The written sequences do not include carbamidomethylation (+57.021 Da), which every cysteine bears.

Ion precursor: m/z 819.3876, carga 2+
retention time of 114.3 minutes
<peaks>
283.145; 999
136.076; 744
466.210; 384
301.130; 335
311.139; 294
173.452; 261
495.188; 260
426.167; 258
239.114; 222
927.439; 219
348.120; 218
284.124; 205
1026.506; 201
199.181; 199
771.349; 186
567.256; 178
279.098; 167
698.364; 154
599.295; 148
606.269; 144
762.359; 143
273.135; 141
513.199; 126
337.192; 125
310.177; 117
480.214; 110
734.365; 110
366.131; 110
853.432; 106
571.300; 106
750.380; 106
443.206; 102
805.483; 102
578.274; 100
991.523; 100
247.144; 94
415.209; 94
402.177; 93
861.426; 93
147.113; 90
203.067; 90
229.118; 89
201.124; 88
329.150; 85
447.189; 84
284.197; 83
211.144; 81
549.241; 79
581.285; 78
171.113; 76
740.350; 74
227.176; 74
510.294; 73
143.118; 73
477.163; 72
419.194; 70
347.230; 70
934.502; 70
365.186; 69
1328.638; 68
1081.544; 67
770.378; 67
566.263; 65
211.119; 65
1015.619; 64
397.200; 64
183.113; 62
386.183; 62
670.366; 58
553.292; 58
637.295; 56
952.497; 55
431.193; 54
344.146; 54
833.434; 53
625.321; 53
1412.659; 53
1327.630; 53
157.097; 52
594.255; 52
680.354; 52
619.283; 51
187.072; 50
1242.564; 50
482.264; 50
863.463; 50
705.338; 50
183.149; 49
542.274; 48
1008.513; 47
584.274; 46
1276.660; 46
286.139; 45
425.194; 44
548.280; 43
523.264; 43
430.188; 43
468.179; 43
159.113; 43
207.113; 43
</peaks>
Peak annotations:
329.150 → y2+ +YF
466.210 → y3+ +H
567.256 → y4+ +T
771.349 → y6+ +GF
927.439 → y8+ +GV
1026.506 → y9+ +V
1327.630 → y12+ +DSV
311.139 → b2+ +FY
426.167 → b3+ +D
513.199 → b4+ +S
549.241 → y4-H2O+
495.188 → b4-H2O+
594.255 → b5-H2O+
283.145 → a2+
348.120 → YDS-H2O internal
366.131 → YDS internal
386.183 → FTH internal
402.177 → THY internal
443.206 → GFTH internal
136.076 → imm. Y
1328.638 → y12+ isotope
Potential peptides: {"FYDSVVGVGFTHYF": "secure"}
Modifications: none | Molecular formula: C81H104N16O21 | Calculated mass: 1636.7562 Da | Precursor mass error: +2.7 ppm | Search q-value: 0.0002 | Organism: Fusobacterium nucleatum | Precursor neutral mass: 1636.761 Da | Order taken from the database: F1-Y2, G7-V8, G9-F10, Y13-F14
Apparently also in the isolation window: LIGLDDEISEMIYK, charge 2, m/z 819.92; its peaks: y1+ 147.113, b2+ 227.176, b3+ 284.197, y2+ 310.177, y6+ 770.378, y10+ 1242.564, y12+ 1412.659

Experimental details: The specimen is from Fusobacterium nucleatum subsp. nucleatum ATCC 23726. The sample: strain: ATCC 23726; material: cells; genome: NZ_CP028109.1. Proteolysis was carried out with trypsin. Acquisition: HCD on Orbitrap Fusion.